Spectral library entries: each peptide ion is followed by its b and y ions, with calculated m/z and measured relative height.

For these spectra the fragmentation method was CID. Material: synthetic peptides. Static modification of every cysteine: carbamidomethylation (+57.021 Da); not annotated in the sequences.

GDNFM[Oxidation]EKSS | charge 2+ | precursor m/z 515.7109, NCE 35
173.0557 (5) [b2]
193.0819 (24) [y2]
287.0986 (5) [b3]
299.1311 (1) [y5++]
321.1768 (19) [y3]
372.6653 (1) [y6++]
419.6736 (15) [b7++]
429.6867 (57) [y7++]
434.1670 (32) [b4]
450.2195 (30) [y4]
463.1896 (100) [b8++]
487.2002 (11) [y8++]
581.2025 (18) [b5]
597.2549 (33) [y5]
710.2450 (19) [b6]
744.3232 (21) [y6]
838.3400 (56) [b7]
858.3662 (14) [y7]
925.3720 (36) [b8]

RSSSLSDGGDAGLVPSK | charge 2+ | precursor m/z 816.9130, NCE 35
234.1448 (1) [y2]
244.1404 (1) [b2]
331.1725 (46) [b3]
331.1976 (46) [y3]
418.2045 (1) [b4]
422.2322 (1) [y9++]
424.1989 (1) [b9++]
430.2660 (5) [y4]
481.7123 (1) [b10++]
508.2564 (3) [y11++]
517.2309 (1) [b11++]
531.2885 (3) [b5]
543.3501 (2) [y5]
545.7416 (3) [b12++]
600.3715 (3) [y6]
602.2836 (4) [b13++]
608.3144 (1) [y13++]
618.3206 (3) [b6]
651.8179 (2) [b14++]
651.8304 (2) [y14++]
671.4086 (24) [y7]
695.3464 (1) [y15++]
700.3442 (1) [b15++]
733.3475 (33) [b7]
738.8625 (1) [y16++]
743.8602 (2) [b16++]
786.4356 (3) [y8]
790.3690 (3) [b8]
843.4570 (1) [y9]
847.3904 (1) [b9]
900.4785 (22) [y10]
962.4174 (35) [b10]
1015.5055 (3) [y11]
1033.4545 (4) [b11]
1090.4760 (10) [b12]
1102.5375 (2) [y12]
1203.5601 (19) [b13]
1215.6216 (1) [y13]
1302.6284 (100) [b14]
1302.6536 (100) [y14]
1389.6857 (1) [y15]
1399.6812 (1) [b15]
1476.7177 (1) [y16]
1486.7133 (2) [b16]

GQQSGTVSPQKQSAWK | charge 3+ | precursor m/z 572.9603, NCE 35
186.0873 (6) [b2]
310.1635 (1) [y5++]
314.1459 (2) [b3]
333.1921 (1) [y2]
374.2110 (1) [y6++]
401.1779 (2) [b4]
404.2292 (1) [y3]
438.2403 (1) [y7++]
458.1994 (1) [b5]
486.7667 (3) [y8++]
491.2613 (1) [y4]
530.2827 (6) [y9++]
549.7805 (1) [b11++]
559.2471 (1) [b6]
579.8170 (1) [y10++]
613.8098 (1) [b12++]
619.3198 (1) [y5]
630.3408 (3) [y11++]
657.3259 (1) [b13++]
658.3155 (1) [b7]
658.8515 (17) [y12++]
702.3675 (35) [y13++]
745.3475 (1) [b8]
747.4148 (1) [y6]
766.3968 (100) [y14++]
785.8840 (1) [b15++]
830.4261 (1) [y15++]
875.4734 (1) [y7]
970.4589 (1) [b10]
972.5261 (1) [y8]
1059.5582 (1) [y9]
1158.6266 (1) [y10]
1384.6815 (1) [b14]

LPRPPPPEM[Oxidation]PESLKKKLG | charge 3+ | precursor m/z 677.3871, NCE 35
211.1441 (1) [b2]
223.1603 (8) [y4++]
232.6526 (4) [b4++]
281.1790 (9) [b5++]
287.2078 (1) [y5++]
317.2183 (68) [y3]
329.7054 (16) [b6++]
367.2452 (26) [b3]
378.2318 (8) [b7++]
387.2658 (20) [y7++]
442.7531 (36) [b8++]
445.3133 (23) [y4]
464.2980 (12) [b4]
500.3135 (100) [y9++]
516.2708 (84) [b9++]
561.3508 (19) [b5]
564.7972 (15) [b10++]
573.4083 (70) [y5]
573.8312 (70) [y10++]
629.3184 (32) [b11++]
638.3525 (6) [y11++]
658.4035 (11) [b6]
686.4923 (12) [y6]
686.8788 (12) [y12++]
729.3765 (9) [b13++]
735.4053 (12) [y13++]
755.4563 (5) [b7]
773.5244 (32) [y7]
783.9316 (6) [y14++]
793.4240 (19) [b14++]
832.4580 (65) [y15++]
857.4714 (43) [b15++]
884.4988 (94) [b8]
902.5670 (14) [y8]
910.5085 (12) [y16++]
921.5189 (42) [b16++]
999.6197 (89) [y9]
1031.5343 (44) [b9]
1128.5870 (3) [b10]
1146.6552 (6) [y10]
1257.6296 (6) [b11]
1275.6978 (2) [y11]
1372.7505 (5) [y12]
1457.7457 (2) [b13]
1469.8032 (1) [y13]
1585.8407 (1) [b14]

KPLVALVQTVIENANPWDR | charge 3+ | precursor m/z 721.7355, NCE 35
226.1550 (1) [b2]
255.1759 (1) [b5++]
287.1426 (1) [y4++]
290.1459 (5) [y2]
339.2391 (2) [b3]
344.1641 (1) [y5++]
361.2522 (2) [b7++]
379.6826 (1) [y6++]
425.2815 (5) [b8++]
436.7041 (2) [y7++]
438.3075 (9) [b4]
476.2252 (9) [y3]
501.2254 (3) [y8++]
509.3446 (6) [b5]
525.3395 (9) [b10++]
557.7675 (16) [y9++]
573.2780 (100) [y4]
581.8815 (14) [b11++]
607.3016 (8) [y10++]
622.4286 (12) [b6]
646.4028 (24) [b12++]
657.8255 (8) [y11++]
687.3209 (82) [y5]
703.4243 (64) [b13++]
721.8548 (1) [y12++]
738.9429 (41) [b14++]
758.3580 (23) [y6]
771.3890 (2) [y13++]
795.9643 (80) [b15++]
844.4907 (8) [b16++]
849.5557 (6) [b8]
863.4496 (2) [y15++]
872.4009 (27) [y7]
912.9838 (5) [y16++]
937.5303 (8) [b17++]
950.6033 (6) [b9]
969.5258 (5) [y17++]
995.0438 (9) [b18++]
1001.4435 (24) [y8]
1018.0522 (8) [y18++]
1049.6718 (13) [b10]
1114.5276 (19) [y9]
1162.7559 (4) [b11]
1213.5961 (1) [y10]
1291.7983 (3) [b12]
1314.6437 (1) [y11]
1442.7023 (1) [y12]
1476.8784 (1) [b14]
1590.9214 (1) [b15]

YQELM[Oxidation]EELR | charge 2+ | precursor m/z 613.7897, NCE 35
175.1190 (1) [y1]
273.6477 (1) [y4++]
288.2030 (12) [y2]
292.1292 (44) [b2]
347.1654 (1) [y5++]
403.7075 (1) [y6++]
417.2456 (8) [y3]
421.1718 (19) [b3]
468.2288 (1) [y7++]
534.2559 (9) [b4]
546.2882 (18) [y4]
681.2913 (5) [b5]
693.3236 (32) [y5]
806.4077 (44) [y6]
810.3339 (3) [b6]
935.4503 (100) [y7]
939.3764 (7) [b7]
1052.4604 (6) [b8]
1063.5088 (1) [y8]

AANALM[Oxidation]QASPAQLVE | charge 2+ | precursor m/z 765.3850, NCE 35
247.1288 (6) [y2]
257.1244 (3) [b3]
328.1616 (3) [b4]
360.2129 (8) [y3]
441.2456 (8) [b5]
488.2715 (10) [y4]
559.3086 (3) [y5]
588.2810 (30) [b6]
656.3614 (100) [y6]
716.3396 (17) [b7]
743.3934 (95) [y7]
787.3767 (50) [b8]
814.4305 (12) [y8]
874.4088 (77) [b9]
942.4891 (33) [y9]
971.4615 (10) [b10]
1042.4987 (14) [b11]
1089.5245 (18) [y10]
1170.5571 (24) [b12]
1202.6085 (3) [y11]
1273.6456 (3) [y12]
1283.6412 (36) [b13]
1382.7097 (2) [b14]
1387.6886 (1) [y13]

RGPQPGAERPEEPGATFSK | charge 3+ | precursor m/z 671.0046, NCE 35
214.1299 (1) [b2]
220.1242 (1) [b4++]
234.1448 (9) [y2]
277.1526 (2) [y5++]
297.1613 (2) [b6++]
311.1826 (1) [b3]
354.1898 (2) [y7++]
381.2133 (9) [y3]
397.2012 (2) [b8++]
439.2412 (8) [b4]
475.2518 (23) [b9++]
482.2609 (8) [y4]
483.2324 (2) [y9++]
531.7587 (4) [y10++]
536.2939 (5) [b5]
553.2980 (5) [y5]
588.2994 (32) [b11++]
609.8093 (16) [y11++]
610.3195 (10) [y6]
652.8207 (62) [b12++]
664.3525 (12) [b7]
701.3471 (4) [b13++]
707.3723 (26) [y7]
729.8578 (16) [b14++]
738.3599 (4) [y14++]
765.3764 (39) [b15++]
786.8863 (6) [y15++]
793.3951 (33) [b8]
815.9003 (75) [b16++]
836.4149 (11) [y8]
850.9156 (4) [y16++]
889.4344 (100) [b17++]
899.4420 (7) [y17++]
927.9527 (21) [y18++]
932.9504 (39) [b18++]
949.4962 (4) [b9]
965.4575 (4) [y9]
1046.5490 (1) [b10]
1062.5103 (12) [y10]
1175.5916 (1) [b11]
1218.6113 (1) [y11]
1475.7125 (1) [y14]
1572.7653 (1) [y15]

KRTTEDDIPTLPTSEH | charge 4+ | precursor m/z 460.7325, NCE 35
143.0633 (1) [y2++]
143.1053 (1) [b2++]
156.0768 (3) [y1]
163.1044 (1) [b4+++]
206.1186 (1) [b5+++]
237.1032 (1) [y4++]
244.1530 (1) [b4++]
244.4609 (1) [b6+++]
285.1194 (1) [y2]
285.2033 (1) [b2]
285.6295 (65) [y5++]
320.4979 (1) [b8+++]
342.1716 (3) [y6++]
352.8488 (1) [b9+++]
366.1878 (1) [b6++]
372.1514 (2) [y3]
386.5314 (4) [b10+++]
423.7012 (1) [b7++]
424.2261 (11) [b11+++]
441.2218 (6) [y8++]
456.5770 (1) [b12+++]
473.1991 (4) [y4]
480.2433 (4) [b8++]
487.2987 (1) [b4]
490.2596 (1) [b13+++]
497.7638 (1) [y9++]
519.2703 (1) [b14+++]
528.7697 (1) [b9++]
555.2773 (1) [y10++]
562.2845 (1) [b15+++]
570.2518 (71) [y5]
571.2759 (15) [y15+++]
579.2935 (43) [b10++]
612.7908 (3) [y11++]
616.3413 (1) [b5]
635.8355 (100) [b11++]
677.3121 (5) [y12++]
683.3359 (1) [y6]
684.3619 (1) [b12++]
731.3682 (1) [b6]
778.3597 (1) [y14++]
778.4017 (1) [b14++]
784.3835 (1) [y7]
846.3952 (1) [b7]
856.4103 (1) [y15++]
881.4363 (1) [y8]
959.4792 (1) [b8]
994.5204 (1) [y9]
1056.5320 (1) [b9]

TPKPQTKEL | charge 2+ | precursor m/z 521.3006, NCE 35
199.1077 (4) [b2]
261.1445 (4) [y2]
276.6606 (1) [b5++]
327.1845 (13) [b6++]
327.2027 (13) [b3]
358.2029 (1) [y6++]
389.2395 (5) [y3]
391.2320 (15) [b7++]
422.2504 (100) [y7++]
455.7533 (100) [b8++]
470.7767 (15) [y8++]
490.2871 (15) [y4]
552.3140 (5) [b5]
618.3457 (1) [y5]
653.3617 (9) [b6]
715.3985 (36) [y6]
781.4567 (30) [b7]
843.4935 (8) [y7]
910.4993 (1) [b8]
940.5462 (1) [y8]

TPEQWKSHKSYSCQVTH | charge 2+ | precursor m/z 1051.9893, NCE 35
328.1503 (1) [b3]
356.1928 (2) [y3]
456.2089 (5) [b4]
484.2514 (2) [y4]
491.2084 (1) [y8++]
555.2559 (1) [y9++]
605.3042 (1) [b10++]
623.7853 (1) [y10++]
642.2882 (12) [b5]
644.2820 (5) [y5]
667.3013 (2) [y11++]
686.8359 (1) [b11++]
730.3519 (1) [b12++]
731.3141 (20) [y6]
731.3488 (20) [y12++]
770.3832 (13) [b6]
824.3884 (6) [y13++]
857.4152 (9) [b7]
874.3965 (6) [b14++]
888.4177 (27) [y14++]
894.3774 (14) [y7]
923.9307 (59) [b15++]
952.9390 (53) [y15++]
974.4545 (100) [b16++]
981.4095 (42) [y8]
994.4741 (16) [b8]
1001.4655 (10) [y16++]
1109.5044 (25) [y9]
1122.5691 (30) [b9]
1209.6011 (4) [b10]
1246.5634 (21) [y10]
1333.5953 (38) [y11]
1372.6644 (15) [b11]
1459.6964 (5) [b12]
1461.6903 (14) [y12]
1619.7271 (3) [b13]
1647.7697 (7) [y13]
1747.7856 (5) [b14]
1775.8282 (2) [y14]
1846.8541 (11) [b15]
1904.8708 (2) [y15]
1947.9017 (1) [b16]

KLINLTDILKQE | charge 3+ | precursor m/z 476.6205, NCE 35
148.0604 (3) [y1]
178.1388 (1) [b3++]
235.1603 (1) [b4++]
242.1863 (3) [b2]
259.1526 (13) [y4++]
276.1190 (5) [y2]
291.7023 (1) [b5++]
315.6947 (14) [y5++]
342.2262 (45) [b6++]
355.2704 (12) [b3]
373.2082 (10) [y6++]
404.2140 (51) [y3]
423.7320 (8) [y7++]
456.2816 (50) [b8++]
469.3133 (1) [b4]
480.2740 (1) [y8++]
512.8237 (23) [b9++]
517.2980 (100) [y4]
537.2955 (4) [y9++]
576.8712 (8) [b10++]
582.3973 (28) [b5]
593.8375 (2) [y10++]
630.3821 (16) [y5]
640.9005 (27) [b11++]
650.3796 (2) [y11++]
683.4450 (17) [b6]
745.4091 (39) [y6]
798.4720 (49) [b7]
846.4567 (1) [y7]
911.5560 (18) [b8]
1024.6401 (4) [b9]
1073.5837 (1) [y9]
1152.7351 (2) [b10]